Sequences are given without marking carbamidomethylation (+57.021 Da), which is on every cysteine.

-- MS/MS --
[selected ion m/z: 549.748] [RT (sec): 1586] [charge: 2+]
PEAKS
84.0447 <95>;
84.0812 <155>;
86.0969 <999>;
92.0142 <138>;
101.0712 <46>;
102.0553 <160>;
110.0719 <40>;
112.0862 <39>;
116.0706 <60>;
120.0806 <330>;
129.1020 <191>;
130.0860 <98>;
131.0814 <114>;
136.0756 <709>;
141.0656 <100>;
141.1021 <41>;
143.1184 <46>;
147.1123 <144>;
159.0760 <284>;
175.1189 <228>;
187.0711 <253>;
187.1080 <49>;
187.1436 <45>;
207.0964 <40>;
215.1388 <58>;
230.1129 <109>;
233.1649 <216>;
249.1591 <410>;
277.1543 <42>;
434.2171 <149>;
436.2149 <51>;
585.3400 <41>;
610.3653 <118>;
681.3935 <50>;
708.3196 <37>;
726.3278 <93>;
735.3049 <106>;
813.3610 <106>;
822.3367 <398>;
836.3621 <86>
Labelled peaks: 175.1189 [y1 +R], 434.2171 [y4 +GMA], 735.3049 [y7 +GED], 822.3367 [y8 +S], 277.1543 [b2 +LY], 249.1591 [a2], 159.0760 [internal GE-CO], 187.0711 [internal GE], 84.0447 [imm E-H2O], 86.0969 [imm L/I], 102.0553 [imm E], 112.0862 [imm R-NH3], 136.0756 [imm Y]
Plausible peptides:
1. LYSGEDGMAR 90%
Modified residues: none | Formula: C45H71N13O17S | Explained intensity: 60% | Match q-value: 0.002 | Protein: 4-hydroxy-tetrahydrodipicolinate synthase (PANT1444_LOCUS12513, A0A7S0ES80) | Protein's organism: Phaeocystis antarctica | Order not shown by the fragments: L1-Y2, G4-D6, G7-A9

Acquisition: Biological source: Phaeocystis antarctica. Enzyme: trypsin. Mass spectrometer used: Q Exactive.